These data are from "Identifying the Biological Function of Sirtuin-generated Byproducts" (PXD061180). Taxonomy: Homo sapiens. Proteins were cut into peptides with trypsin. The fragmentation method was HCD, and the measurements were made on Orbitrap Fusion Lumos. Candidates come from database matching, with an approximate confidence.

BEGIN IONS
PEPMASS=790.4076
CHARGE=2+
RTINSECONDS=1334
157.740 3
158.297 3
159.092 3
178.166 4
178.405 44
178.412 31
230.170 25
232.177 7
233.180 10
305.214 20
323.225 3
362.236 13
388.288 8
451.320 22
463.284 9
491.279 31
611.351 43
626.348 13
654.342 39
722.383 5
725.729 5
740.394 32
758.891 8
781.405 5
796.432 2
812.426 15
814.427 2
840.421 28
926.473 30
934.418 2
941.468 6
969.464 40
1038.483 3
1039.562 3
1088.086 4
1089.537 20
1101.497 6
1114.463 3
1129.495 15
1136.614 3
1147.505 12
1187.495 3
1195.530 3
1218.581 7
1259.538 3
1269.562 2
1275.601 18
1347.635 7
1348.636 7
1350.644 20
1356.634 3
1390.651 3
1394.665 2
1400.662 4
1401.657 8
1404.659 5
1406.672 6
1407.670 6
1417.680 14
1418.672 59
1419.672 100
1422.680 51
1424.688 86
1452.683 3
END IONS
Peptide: [TMTpro]-GEYWEC[Carbamidomethyl]K[TMTpro]
Reliability: near certain, 99%
Lower-ranked matches: nothing close
Theoretical neutral mass: 1578.7998 Da
Error: +0.6 ppm
Cleavages seen: 6 of 6
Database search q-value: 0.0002
Taxon: Homo sapiens
Observed mass: 1578.801 Da
Peak labels: 159.092 immonium W; 305.214 intact tag; 362.236 b1; 451.320 y1; 463.284 a2; 491.279 b2; 611.351 y2; 626.348 a3; 654.342 b3; 722.383 y3-H2O; 740.394 y3; 781.405 prec-H2O++; 812.426 a4; 840.421 b4; 926.473 y4; 941.468 a5; 969.464 b5; 1089.537 y5; 1101.497 a6; 1129.495 b6; 1218.581 y6